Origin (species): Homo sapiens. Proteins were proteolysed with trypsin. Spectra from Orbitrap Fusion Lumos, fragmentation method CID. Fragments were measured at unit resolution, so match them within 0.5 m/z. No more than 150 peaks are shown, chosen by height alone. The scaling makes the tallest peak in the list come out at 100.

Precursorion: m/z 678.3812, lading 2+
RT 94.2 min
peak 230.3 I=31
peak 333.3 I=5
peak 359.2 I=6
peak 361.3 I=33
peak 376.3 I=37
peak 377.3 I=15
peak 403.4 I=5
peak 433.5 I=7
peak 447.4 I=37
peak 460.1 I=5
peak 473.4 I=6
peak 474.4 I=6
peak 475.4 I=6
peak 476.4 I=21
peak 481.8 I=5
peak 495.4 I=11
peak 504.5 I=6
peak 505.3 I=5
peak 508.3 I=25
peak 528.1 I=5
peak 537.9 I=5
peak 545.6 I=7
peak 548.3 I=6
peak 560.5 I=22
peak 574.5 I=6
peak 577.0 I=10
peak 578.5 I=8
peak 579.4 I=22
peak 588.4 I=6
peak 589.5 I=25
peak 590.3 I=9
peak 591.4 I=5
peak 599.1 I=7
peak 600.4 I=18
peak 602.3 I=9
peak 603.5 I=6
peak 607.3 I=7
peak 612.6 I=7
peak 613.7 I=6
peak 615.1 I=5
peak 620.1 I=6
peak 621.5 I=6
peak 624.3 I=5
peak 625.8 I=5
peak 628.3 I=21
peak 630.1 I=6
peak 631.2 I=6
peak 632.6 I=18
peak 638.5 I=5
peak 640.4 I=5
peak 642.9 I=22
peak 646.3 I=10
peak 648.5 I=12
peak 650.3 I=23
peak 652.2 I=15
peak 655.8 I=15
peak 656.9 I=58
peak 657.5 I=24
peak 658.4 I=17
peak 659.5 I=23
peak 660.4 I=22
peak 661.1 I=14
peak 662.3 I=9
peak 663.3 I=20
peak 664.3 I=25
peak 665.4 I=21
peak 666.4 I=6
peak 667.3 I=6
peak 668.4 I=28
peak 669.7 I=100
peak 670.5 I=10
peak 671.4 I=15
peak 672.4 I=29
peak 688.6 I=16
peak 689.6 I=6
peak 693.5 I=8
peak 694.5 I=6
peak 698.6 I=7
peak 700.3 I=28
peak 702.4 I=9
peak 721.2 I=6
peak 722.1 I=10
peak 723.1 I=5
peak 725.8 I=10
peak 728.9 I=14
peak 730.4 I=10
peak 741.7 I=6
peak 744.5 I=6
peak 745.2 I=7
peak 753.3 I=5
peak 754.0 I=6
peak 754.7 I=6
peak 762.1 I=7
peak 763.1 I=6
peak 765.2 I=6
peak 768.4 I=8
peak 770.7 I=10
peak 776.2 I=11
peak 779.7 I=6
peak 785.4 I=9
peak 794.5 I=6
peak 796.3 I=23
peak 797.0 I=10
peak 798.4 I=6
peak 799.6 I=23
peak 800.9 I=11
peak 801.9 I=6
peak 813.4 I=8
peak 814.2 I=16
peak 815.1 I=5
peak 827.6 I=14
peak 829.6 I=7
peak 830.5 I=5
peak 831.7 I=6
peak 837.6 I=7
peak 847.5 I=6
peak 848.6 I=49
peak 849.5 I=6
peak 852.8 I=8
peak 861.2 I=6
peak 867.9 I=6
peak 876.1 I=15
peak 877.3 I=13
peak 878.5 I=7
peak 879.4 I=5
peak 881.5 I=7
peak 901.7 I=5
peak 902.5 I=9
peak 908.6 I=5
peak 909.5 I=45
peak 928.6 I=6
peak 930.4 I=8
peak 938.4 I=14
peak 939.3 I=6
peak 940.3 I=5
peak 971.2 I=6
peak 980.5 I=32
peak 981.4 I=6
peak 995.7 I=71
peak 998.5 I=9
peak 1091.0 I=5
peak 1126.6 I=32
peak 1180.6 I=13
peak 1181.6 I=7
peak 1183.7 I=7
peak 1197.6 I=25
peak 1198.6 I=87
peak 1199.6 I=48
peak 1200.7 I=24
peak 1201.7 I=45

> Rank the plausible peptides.
[TMT6plex]-MFC[Carbamidomethyl]QLAK[TMT6plex]
Posterior probability: 99%

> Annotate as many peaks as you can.
376.3: y1
447.4: y2
560.5: y3
688.6: y4
848.6: y5
995.7: y6
361.3: b1
508.3: b2
668.4: b3
909.5: b5
980.5: b6
359.2: y1-NH3
650.3: b3-H2O
333.3: a1
640.4: a3
881.5: a5
669.7: precursor-H2O++
689.6: y4 13C
849.5: y5 13C
981.4: b6 13C

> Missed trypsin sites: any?
The peptide contains none.

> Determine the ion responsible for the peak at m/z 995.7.
The ion at m/z 995.7 is y6, corresponding to the last 6 residues (FCQLAK), charge 1+.